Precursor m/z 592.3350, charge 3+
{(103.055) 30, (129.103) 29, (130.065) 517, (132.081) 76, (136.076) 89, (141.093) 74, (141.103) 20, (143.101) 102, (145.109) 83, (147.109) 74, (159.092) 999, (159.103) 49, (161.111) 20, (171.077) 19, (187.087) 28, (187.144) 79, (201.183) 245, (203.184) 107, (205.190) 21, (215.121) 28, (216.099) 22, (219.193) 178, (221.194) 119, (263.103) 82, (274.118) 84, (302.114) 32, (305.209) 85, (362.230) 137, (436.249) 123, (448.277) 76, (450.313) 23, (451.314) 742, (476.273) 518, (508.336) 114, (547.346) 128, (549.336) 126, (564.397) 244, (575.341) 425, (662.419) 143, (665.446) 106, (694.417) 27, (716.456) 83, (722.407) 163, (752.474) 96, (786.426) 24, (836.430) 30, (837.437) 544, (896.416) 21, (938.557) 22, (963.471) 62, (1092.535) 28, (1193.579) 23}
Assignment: (itraq8)-GNVFDWSTIK(itraq8)
Certainty: high
Mods: an iTRAQ 8-plex tag on the N-terminus and an iTRAQ 8-plex tag on K10
Intensity explained: 62%
Bonds covered: 9 of 9
Fragment ions:
{(103.055) 30 "?", (129.103) 29 "?", (130.065) 517 "?", (132.081) 76 "?", (136.076) 89 "?", (141.093) 74 "?", (141.103) 20 "?", (143.101) 102 "?", (145.109) 83 "?", (147.109) 74 "?", (159.092) 999 "imm(W)", (159.103) 49 "?", (161.111) 20 "?", (171.077) 19 "?", (187.087) 28 "?", (187.144) 79 "?", (201.183) 245 "?", (203.184) 107 "?", (205.190) 21 "?", (215.121) 28 "?", (216.099) 22 "?", (219.193) 178 "?", (221.194) 119 "?", (263.103) 82 "internal-FD", (274.118) 84 "internal-WS", (302.114) 32 "?", (305.209) 85 "intact tag", (362.230) 137 "b1", (436.249) 123 "?", (448.277) 76 "a2", (450.313) 23 "?", (451.314) 742 "y1", (476.273) 518 "b2", (508.336) 114 "?", (547.346) 128 "a3", (549.336) 126 "?", (564.397) 244 "y2", (575.341) 425 "b3", (662.419) 143 "?", (665.446) 106 "y3", (694.417) 27 "a4", (716.456) 83 "?", (722.407) 163 "b4", (752.474) 96 "y4", (786.426) 24 "?", (836.430) 30 "?", (837.437) 544 "b5", (896.416) 21 "?", (938.557) 22 "y5", (963.471) 62 "?", (1092.535) 28 "b7-H2O", (1193.579) 23 "b8-H2O"}

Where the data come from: Proteins were cut into peptides with trypsin. Mass spectrometer: Q Exactive.